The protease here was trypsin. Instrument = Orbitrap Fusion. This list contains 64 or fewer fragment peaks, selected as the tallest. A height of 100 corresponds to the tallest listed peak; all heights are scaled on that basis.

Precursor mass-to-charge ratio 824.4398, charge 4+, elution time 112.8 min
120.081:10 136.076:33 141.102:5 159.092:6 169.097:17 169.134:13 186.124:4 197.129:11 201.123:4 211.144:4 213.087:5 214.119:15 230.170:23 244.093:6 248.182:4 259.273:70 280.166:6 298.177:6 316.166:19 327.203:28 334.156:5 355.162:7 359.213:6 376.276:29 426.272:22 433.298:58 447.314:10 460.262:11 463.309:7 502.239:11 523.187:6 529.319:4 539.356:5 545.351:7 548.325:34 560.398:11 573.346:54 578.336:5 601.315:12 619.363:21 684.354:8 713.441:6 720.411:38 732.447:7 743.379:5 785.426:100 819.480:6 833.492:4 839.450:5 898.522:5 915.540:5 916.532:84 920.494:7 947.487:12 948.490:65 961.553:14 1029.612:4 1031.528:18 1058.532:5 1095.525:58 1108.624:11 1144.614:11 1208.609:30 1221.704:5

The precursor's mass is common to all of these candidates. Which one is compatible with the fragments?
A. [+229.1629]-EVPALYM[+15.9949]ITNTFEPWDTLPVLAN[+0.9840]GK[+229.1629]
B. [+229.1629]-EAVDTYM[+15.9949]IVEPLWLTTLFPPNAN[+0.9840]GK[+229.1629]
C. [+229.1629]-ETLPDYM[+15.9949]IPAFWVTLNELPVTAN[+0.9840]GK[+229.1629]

Best fit: C

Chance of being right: 0.99
Fragment assignments: y1 = 376.276, y2 = 433.298, y3 = 548.325, y4 = 619.363, y5 = 720.411, y6 = 819.480, y7 = 916.532, y8 = 1029.612, b1 = 359.213, b2 = 460.262, b3 = 573.346, b5 = 785.426, b6 = 948.490, b7 = 1095.525, b8 = 1208.609, y7-H2O = 898.522, b7-CH4SO = 1031.528, b8-CH4SO = 1144.614, a3 = 545.351, a6 = 920.494, PA-CO internal = 141.102, PA internal = 169.097, PV-CO internal = 169.134, PV internal = 197.129, VT internal = 201.123, LP internal = 211.144, PD internal = 213.087, NE internal = 244.093, PVT-H2O internal = 280.166, PVT internal = 298.177, PAF internal = 316.166, FW internal = 334.156, PDYM[+15.9949] internal = 523.187, PAFWV internal = 601.315, Imm-F = 120.081, Imm-Y = 136.076, Imm-W = 159.092, tag ion = 230.170